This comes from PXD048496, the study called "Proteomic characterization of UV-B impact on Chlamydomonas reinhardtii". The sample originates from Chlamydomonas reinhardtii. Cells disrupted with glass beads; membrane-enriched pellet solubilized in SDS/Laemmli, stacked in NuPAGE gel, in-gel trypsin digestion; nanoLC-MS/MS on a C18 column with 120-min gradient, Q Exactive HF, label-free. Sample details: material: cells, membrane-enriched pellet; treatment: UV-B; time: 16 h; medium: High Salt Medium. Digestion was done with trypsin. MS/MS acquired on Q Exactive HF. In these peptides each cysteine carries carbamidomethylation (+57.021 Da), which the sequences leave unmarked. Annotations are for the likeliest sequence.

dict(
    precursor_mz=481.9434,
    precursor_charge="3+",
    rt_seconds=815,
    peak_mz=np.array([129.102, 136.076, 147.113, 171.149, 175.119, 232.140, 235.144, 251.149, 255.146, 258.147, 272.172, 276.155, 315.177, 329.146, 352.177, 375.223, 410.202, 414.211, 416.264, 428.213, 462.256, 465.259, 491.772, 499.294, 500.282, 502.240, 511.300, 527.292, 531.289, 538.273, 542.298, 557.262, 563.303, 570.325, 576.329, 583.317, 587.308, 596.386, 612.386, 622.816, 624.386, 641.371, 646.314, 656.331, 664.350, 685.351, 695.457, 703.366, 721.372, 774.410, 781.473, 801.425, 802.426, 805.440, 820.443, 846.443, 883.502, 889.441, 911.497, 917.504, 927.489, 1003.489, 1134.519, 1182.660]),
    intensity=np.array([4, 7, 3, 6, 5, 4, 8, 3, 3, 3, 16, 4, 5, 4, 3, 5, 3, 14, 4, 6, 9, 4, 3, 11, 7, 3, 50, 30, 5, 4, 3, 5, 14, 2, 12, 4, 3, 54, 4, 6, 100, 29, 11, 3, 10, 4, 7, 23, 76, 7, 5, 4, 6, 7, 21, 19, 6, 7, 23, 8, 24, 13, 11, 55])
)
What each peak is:
m/z 624.39: b6
m/z 721.37: y7
m/z 596.39: a6
m/z 511.30: b5
m/z 703.37: y7-H2O
m/z 820.44: y8
m/z 563.30: y5
m/z 576.33: b12-NH3++
m/z 664.35: y6
m/z 462.26: y4
m/z 802.43: y8-H2O
m/z 315.18: b3
m/z 375.22: y3
m/z 129.10: y1-H2O
m/z 276.16: y2
m/z 258.15: y2-H2O
m/z 147.11: y1
Top candidate: TGRPVLVGTTSVEK
Match probability: 99%
Mods: none
Molecular formula: C62H110N18O21
Share of listed intensity explained: 49%
Bonds covered: 10 of 13
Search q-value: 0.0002
From protein: Protein translocase subunit SecA (CHLRE_12g517900v5, A0A2K3D3X9)
Position in protein: 497-510
Observed mass: 1442.808 Da